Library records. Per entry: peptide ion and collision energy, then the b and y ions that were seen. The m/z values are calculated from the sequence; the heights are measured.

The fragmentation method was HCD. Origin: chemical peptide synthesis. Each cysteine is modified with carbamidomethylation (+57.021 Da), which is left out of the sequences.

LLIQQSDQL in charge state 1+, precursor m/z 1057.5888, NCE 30
227.18: 999 [b2+], 340.26: 370 [b3+], 468.32: 420 [b4+], 590.28: 230 [y5+], 596.38: 290 [b5+], 718.34: 260 [y6+], 798.44: 170 [b7+]

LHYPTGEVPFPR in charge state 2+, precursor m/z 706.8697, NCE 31
175.12: 20 [y1+], 251.15: 819 [b2+], 272.17: 20 [y2+], 414.21: 639 [b3+], 500.27: 50 [y9++], 516.29: 70 [y4+], 581.80: 70 [y10++], 615.36: 80 [y5+], 650.33: 50 [y11++], 801.43: 40 [y7+]
902.47: 50 [y8+], 999.53: 999 [y9+], 1162.59: 440 [y10+]

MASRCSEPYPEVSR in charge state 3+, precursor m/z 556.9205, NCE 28
175.12: 10 [y1+], 203.08: 60 [b2+], 294.16: 430 [y5++], 347.14: 10 [b6++], 361.22: 60 [y3+], 411.67: 90 [b7++], 424.22: 120 [y7++], 460.19: 330 [b8++], 490.26: 60 [y4+], 541.72: 60 [b9++]
587.31: 999 [y5+], 693.28: 30 [b6+], 733.84: 90 [y12++], 750.38: 60 [y6+], 769.36: 100 [y13++], 822.32: 340 [b7+], 847.43: 190 [y7+], 1082.44: 110 [b9+]

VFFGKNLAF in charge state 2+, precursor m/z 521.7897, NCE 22
166.09: 380 [y1+], 237.12: 80 [y2+], 247.14: 470 [b2+], 394.21: 50 [b3+], 398.72: 100 [y7++], 403.73: 50 [b7++], 439.25: 90 [b8++], 472.26: 80 [y8++], 592.35: 20 [y5+], 649.37: 180 [y6+]
693.37: 20 [b6+], 796.44: 999 [y7+], 806.46: 160 [b7+], 877.49: 360 [b8+], 943.50: 100 [y8+]

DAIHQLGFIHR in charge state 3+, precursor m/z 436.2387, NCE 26
156.59: 70 [y2++], 175.12: 190 [y1+], 187.07: 180 [b2+], 213.13: 200 [y3++], 283.14: 40 [b5++], 286.67: 150 [y4++], 312.18: 599 [y2+], 315.18: 120 [y5++], 339.68: 30 [b6++], 368.19: 80 [b7++]
371.72: 60 [y6++], 425.26: 659 [y3+], 437.21: 90 [b4+], 504.28: 999 [y8++], 560.82: 470 [y9++], 565.27: 280 [b5+], 572.33: 340 [y4+], 596.34: 70 [y10++], 629.35: 609 [y5+], 678.36: 70 [b6+]
735.38: 400 [b7+], 742.44: 160 [y6+], 870.49: 230 [y7+], 882.45: 300 [b8+]

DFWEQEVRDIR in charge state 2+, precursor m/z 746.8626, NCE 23
175.12: 50 [y1+], 288.20: 999 [y2+], 403.23: 10 [y3+], 458.25: 30 [y7++], 689.35: 250 [y10++], 1090.50: 20 [b8+], 1205.52: 619 [b9+], 1318.61: 20 [b10+]